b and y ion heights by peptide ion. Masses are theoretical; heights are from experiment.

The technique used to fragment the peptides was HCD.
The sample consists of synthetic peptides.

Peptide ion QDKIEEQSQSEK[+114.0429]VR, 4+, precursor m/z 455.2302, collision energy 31
175.119	30 = y1
258.666	7 = y3^2
274.187	41 = y2
366.704	13 = y5^2
372.188	17 = b3
474.249	13 = y7^2
479.727	12 = b8^2
485.272	6 = b4
516.325	67 = y3
645.368	34 = y4
732.400	100 = y5
743.357	17 = b6
860.458	10 = y6
871.416	5 = b7
947.490	10 = y7

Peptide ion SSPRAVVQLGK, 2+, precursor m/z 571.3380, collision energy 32
147.113	37 = y1
175.071	11 = b2
204.134	98 = y2
299.669	2 = b6^2
317.218	52 = y3
349.203	6 = b7^2
413.233	17 = b8^2
445.277	10 = y4
469.775	4 = b9^2
484.306	24 = y9^2
498.285	2 = b10^2
499.262	3 = b5
527.822	4 = y10^2
544.345	9 = y5
598.331	26 = b6
643.414	2 = y6
697.399	54 = b7
825.458	100 = b8
938.542	59 = b9
967.605	12 = y9
995.563	43 = b10

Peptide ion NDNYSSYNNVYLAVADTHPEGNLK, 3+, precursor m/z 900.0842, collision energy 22
230.077	20 = b2
344.120	17 = b3
448.235	3 = y8^2
507.183	25 = b4
541.267	4 = y10^2
590.801	3 = y11^2
594.215	7 = b5
626.320	1 = y12^2
657.357	5 = y6
682.862	2 = y13^2
764.394	10 = y14^2
794.416	1 = y7
813.928	4 = y15^2
870.949	9 = y16^2
927.971	33 = y17^2
1009.503	27 = y18^2
1010.490	8 = y9
1053.019	44 = y19^2
1081.527	5 = y10
1096.535	100 = y20^2
1178.066	30 = y21^2
1180.596	2 = y11
1235.088	14 = y22^2
1251.633	1 = y12
1527.780	1 = y14

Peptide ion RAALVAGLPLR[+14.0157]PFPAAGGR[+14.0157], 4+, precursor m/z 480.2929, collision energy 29
256.171	1 = b5^2
271.656	3 = y6^2
291.690	4 = b6^2
303.178	3 = y3
320.200	3 = b7^2
374.215	6 = y4
389.565	5 = y11^3
412.267	11 = b4
445.252	4 = y5
478.775	1 = y9^2
511.335	15 = b5
535.317	3 = y10^2
542.305	2 = y6
582.372	2 = b6
583.843	100 = y11^2
639.394	39 = b7
640.385	13 = y12^2
668.896	16 = y13^2
688.930	5 = b13^2
704.415	12 = y14^2
752.478	5 = b8
772.975	1 = b15^2
786.426	4 = y8

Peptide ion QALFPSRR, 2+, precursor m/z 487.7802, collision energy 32
175.119	100 = y1
200.103	62 = b2
258.156	22 = y4^2
313.187	65 = b3
331.220	3 = y2
331.690	32 = y5^2
388.232	23 = y6^2
400.724	6 = b7^2
418.252	5 = y3
423.751	27 = y7^2
460.255	6 = b4
515.305	97 = y4
662.373	41 = y5
775.457	31 = y6
800.441	18 = b7
846.494	11 = y7

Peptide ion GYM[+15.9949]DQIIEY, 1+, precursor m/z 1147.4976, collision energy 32
221.092	18 = b2
368.127	74 = b3
483.154	77 = b4
611.213	100 = b5
724.297	78 = b6
837.381	14 = b7
966.424	4 = b8

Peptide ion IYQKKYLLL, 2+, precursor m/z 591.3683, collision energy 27
132.102	6 = y1
245.186	35 = y2
277.155	45 = b2
405.213	8 = b3
412.737	3 = b6^2
453.295	16 = y7^2
469.279	32 = b7^2
525.821	47 = b8^2
534.826	100 = y8^2
649.428	15 = y5
661.403	13 = b5
777.523	29 = y6
824.466	16 = b6
905.582	46 = y7
937.551	67 = b7
1050.635	9 = b8
1068.645	13 = y8

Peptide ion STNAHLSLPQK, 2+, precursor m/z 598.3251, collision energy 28
147.113	32 = y1
189.087	9 = b2
275.171	10 = y2
303.130	20 = b3
372.224	100 = y3
374.167	19 = b4
411.745	25 = y7^2
447.264	13 = y8^2
461.243	3 = b9^2
485.308	12 = y4
504.285	49 = y9^2
511.226	23 = b5
554.809	17 = y10^2
572.340	33 = y5
624.310	31 = b6
685.424	38 = y6
711.342	19 = b7
822.483	62 = y7
824.426	67 = b8
893.520	18 = y8
921.479	4 = b9
1007.563	16 = y9
1049.537	25 = b10

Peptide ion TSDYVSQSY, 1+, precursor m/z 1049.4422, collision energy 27
182.081	8 = y1
189.087	4 = b2
269.113	13 = y2
304.114	53 = b3
397.172	13 = y3
467.177	100 = b4
484.204	21 = y4
566.246	62 = b5
583.272	9 = y5
653.278	17 = b6
781.336	11 = b7
868.368	13 = b8

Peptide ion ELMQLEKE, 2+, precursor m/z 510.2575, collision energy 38
148.060	20 = y1
243.134	40 = b2
276.155	100 = y2
405.198	32 = y3
502.233	9 = b4
518.282	35 = y4
646.341	21 = y5
777.381	24 = y6

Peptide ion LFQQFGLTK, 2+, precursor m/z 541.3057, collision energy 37
147.113	34 = y1
248.160	90 = y2
261.160	29 = b2
361.245	22 = y3
389.218	8 = b3
411.229	2 = y7^2
418.266	87 = y4
484.764	2 = y8^2
517.277	2 = b4
565.334	100 = y5
693.393	46 = y6
721.367	2 = b6
821.452	41 = y7
968.520	24 = y8

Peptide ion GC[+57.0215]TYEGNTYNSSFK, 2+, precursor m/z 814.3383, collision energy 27
147.113	5 = y1
218.059	24 = b2
294.181	6 = y2
319.107	23 = b3
381.213	9 = y3
468.245	10 = y4
482.170	3 = b4
573.757	1 = y10^2
582.288	17 = y5
611.213	6 = b5
655.288	5 = y11^2
705.812	5 = y12^2
745.352	17 = y6
785.828	1 = y13^2
846.399	17 = y7
883.325	1 = b8
960.442	15 = y8
1017.464	100 = y9
1146.506	72 = y10
1309.570	44 = y11
1410.617	32 = y12